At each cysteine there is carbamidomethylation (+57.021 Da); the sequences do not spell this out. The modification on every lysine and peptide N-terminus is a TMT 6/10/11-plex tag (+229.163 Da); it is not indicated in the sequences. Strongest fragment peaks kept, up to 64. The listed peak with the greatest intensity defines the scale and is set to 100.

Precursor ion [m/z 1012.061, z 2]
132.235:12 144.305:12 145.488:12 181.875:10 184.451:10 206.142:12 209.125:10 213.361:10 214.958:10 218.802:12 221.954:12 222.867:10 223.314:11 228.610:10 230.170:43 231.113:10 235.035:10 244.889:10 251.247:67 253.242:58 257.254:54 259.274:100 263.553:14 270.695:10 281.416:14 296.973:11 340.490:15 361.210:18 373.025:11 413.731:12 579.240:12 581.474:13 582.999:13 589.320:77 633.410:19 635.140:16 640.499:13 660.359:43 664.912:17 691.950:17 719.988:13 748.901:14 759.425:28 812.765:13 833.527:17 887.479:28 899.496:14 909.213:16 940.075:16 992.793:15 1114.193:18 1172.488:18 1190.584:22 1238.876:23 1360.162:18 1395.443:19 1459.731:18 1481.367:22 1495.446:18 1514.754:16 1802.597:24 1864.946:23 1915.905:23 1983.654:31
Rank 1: MIDAVQTSDVTSVAK [near certain, 99%]
Formula: C81[13C]8H153N19[15N]2O29S | Calculated mass: 2022.1073 Da | Explained intensity: 24% | Bonds covered: 7 of 14 | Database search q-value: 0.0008 | Measured neutral mass: 2022.107 Da | Order not fixed by the main ion series: I2-D3, T7-D9, V10-T11, S12-K15
Fragment ions:
ion	m/z
whole tag	230.17
b1	361.21
b3	589.32
y4	633.41
b4	660.36
b5	759.43
y6	833.53
b6	887.48
b9	1190.58
b12-H2O	1459.73

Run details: Taxon: Mytilus galloprovincialis. Experimental condition: run type: fraction series; material: gills; mixed conditions: control, solvent control (acetone) and TDCPP 10 µg/L at 7 and 28 days; extract: high pH reversed-phase peptide fraction; fraction: fraction 4. Cleavage enzyme: trypsin. Data acquired on LTQ Orbitrap Elite.